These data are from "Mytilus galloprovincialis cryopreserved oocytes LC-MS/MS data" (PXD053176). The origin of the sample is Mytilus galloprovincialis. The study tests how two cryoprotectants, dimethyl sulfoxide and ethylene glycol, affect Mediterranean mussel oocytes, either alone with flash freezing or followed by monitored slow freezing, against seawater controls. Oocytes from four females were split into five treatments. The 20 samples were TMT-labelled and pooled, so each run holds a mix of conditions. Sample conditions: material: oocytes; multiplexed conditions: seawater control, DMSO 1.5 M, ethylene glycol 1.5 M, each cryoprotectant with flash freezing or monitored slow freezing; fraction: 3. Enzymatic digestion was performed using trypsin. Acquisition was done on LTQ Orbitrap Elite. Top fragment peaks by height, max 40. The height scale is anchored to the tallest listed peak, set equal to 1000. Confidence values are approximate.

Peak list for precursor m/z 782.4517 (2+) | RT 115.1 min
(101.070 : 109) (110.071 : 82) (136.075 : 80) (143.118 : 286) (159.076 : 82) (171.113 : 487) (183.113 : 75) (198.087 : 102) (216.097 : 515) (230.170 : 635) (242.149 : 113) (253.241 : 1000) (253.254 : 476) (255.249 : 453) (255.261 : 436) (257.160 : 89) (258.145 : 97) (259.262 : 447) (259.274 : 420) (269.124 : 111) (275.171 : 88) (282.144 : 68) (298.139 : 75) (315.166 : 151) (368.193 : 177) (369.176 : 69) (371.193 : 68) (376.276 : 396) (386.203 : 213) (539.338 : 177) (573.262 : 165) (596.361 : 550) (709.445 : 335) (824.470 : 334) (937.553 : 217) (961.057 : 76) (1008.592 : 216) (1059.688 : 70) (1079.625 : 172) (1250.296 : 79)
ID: VASQVAALDIGYK[+229.1629] 0.99
PTMs: a TMT 6/10/11-plex tag on K13 | Calculated mass: 1562.8871 Da | Precursor error: +1.1 ppm | Source protein: NADH-ubiquinone oxidoreductase 75 kDa subunit, mitochondrial (MGAL_10B061494, A0A8B6H6W6) | Precursor neutral mass: 1562.889 Da | Order not shown by the fragments: V1-A2
Assigned peaks:
m/z 230.17: intact tag
m/z 596.36: y(3)
m/z 171.11: b(2)
m/z 376.28: y(1)
m/z 709.45: y(4)
m/z 824.47: y(5)
m/z 143.12: a(2)
m/z 937.55: y(6)
m/z 1008.59: y(7)
m/z 386.20: b(4)
m/z 539.34: y(2)
m/z 368.19: b(4)-H2O
m/z 1079.63: y(8)
m/z 315.17: int(SQV)
m/z 242.15: int(VAA)
m/z 101.07: Q immonium
m/z 258.15: b(3)
m/z 136.08: Y immonium
m/z 369.18: b(4)-NH3
m/z 371.19: int(AALD)